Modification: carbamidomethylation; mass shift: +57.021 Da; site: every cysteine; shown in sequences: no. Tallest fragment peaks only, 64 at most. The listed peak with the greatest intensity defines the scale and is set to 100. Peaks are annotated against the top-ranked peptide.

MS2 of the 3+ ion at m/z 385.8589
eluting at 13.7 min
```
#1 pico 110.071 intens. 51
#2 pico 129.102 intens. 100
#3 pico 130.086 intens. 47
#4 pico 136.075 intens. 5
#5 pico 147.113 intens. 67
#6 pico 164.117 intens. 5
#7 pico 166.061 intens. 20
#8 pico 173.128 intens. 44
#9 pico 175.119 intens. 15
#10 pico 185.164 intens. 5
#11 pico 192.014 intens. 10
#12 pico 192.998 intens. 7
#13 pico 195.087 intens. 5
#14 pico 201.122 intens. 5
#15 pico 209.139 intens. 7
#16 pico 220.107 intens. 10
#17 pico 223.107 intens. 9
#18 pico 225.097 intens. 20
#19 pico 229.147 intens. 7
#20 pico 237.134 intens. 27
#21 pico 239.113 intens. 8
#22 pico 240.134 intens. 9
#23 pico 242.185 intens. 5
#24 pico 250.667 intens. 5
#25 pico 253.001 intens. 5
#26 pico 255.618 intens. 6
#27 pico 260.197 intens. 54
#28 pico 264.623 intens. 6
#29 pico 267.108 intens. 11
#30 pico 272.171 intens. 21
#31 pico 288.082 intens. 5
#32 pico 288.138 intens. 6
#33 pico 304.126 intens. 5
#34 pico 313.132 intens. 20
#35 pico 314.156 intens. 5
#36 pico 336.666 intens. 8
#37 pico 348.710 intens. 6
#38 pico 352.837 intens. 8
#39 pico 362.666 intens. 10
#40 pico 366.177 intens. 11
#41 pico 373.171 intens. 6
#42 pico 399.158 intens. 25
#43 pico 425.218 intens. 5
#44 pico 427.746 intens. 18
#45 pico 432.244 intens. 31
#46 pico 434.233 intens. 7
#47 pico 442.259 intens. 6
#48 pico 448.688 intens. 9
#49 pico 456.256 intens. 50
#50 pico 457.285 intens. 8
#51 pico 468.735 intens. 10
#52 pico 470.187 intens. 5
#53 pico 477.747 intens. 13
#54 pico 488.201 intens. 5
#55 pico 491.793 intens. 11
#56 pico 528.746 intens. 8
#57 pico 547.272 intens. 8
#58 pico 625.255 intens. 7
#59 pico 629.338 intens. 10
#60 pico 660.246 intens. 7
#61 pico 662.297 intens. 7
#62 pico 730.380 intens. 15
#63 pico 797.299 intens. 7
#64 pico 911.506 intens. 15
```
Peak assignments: 147.113 -> y1, 260.197 -> y2, 432.244 -> y4, 547.272 -> y5, 662.297 -> y6, 528.746 -> y9 2+, 352.837 -> y9 3+, 237.134 -> b2, 366.177 -> b3, 362.666 -> b6 2+, 448.688 -> b8 2+, 129.102 -> y1-H2O, 130.086 -> y1-NH3, 242.185 -> y2-H2O, 209.139 -> a2, 288.082 -> internal DN[+0.9840]G, 373.171 -> internal EKD, 488.201 -> internal EKDN[+0.9840], 110.071 -> Imm-H
Proposed peptides:
  VHEKDN[+0.9840]GDIK, probability 99%
Modified residues: deamidation on N6
Elemental formula: C48H78N14O19
Calculated monoisotopic mass: 1154.5568 Da
Precursor error: -1.6 ppm
Bonds covered: 8 of 9
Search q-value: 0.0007
Organism: Mus musculus
Neutral mass: 1154.555 Da

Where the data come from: Sample organism: Mus musculus. Conditions of this sample: genotype: wild type; material: intestine; extract: integral membrane fraction (carbonate-extracted); time: adult. Digest: trypsin.